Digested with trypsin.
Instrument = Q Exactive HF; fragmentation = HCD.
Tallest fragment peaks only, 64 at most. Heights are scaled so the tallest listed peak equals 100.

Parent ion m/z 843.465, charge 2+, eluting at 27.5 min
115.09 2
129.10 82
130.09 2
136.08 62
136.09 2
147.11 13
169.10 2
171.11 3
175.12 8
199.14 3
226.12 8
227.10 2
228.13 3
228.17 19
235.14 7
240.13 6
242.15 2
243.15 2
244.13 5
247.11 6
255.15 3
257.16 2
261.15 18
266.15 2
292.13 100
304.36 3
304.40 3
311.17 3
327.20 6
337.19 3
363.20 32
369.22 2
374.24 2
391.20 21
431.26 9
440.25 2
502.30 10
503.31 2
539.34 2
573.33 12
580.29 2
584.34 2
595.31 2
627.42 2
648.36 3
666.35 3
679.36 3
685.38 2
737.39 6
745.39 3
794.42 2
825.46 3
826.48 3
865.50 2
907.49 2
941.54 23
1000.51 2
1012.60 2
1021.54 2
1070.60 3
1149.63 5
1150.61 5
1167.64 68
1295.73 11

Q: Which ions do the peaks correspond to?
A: 292.13: b3; 129.10: y1-H2O; 1167.64: y12; 136.08: immonium Y; 363.20: a4; 941.54: y10; 391.20: b4; 228.17: int. VK; 261.15: y2; 147.11: y1; 573.33: y6; 1295.73: y13; 502.30: y5; 431.26: y4; 244.13: y2-NH3; 1149.63: y12-H2O; 1150.61: y12-NH3; 826.48: y9-H2O; 228.13: int. LN; 171.11: int. GL; 745.39: b7; 243.15: y2-H2O; 1000.51: b10; 242.15: int. GLA; 374.24: y3; 440.25: int. PTGLA; 227.10: int. PE; 130.09: y1-NH3

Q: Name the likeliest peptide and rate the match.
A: {"AGYVKPEPTGLAAGLNK": 0.99}

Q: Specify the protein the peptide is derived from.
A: 60S ribosomal protein L36 (PCOR1329_LOCUS79113, A0ABN9XRC4, Prorocentrum cordatum), residues 282 to 298 (not unique: other genes encoding it, 1).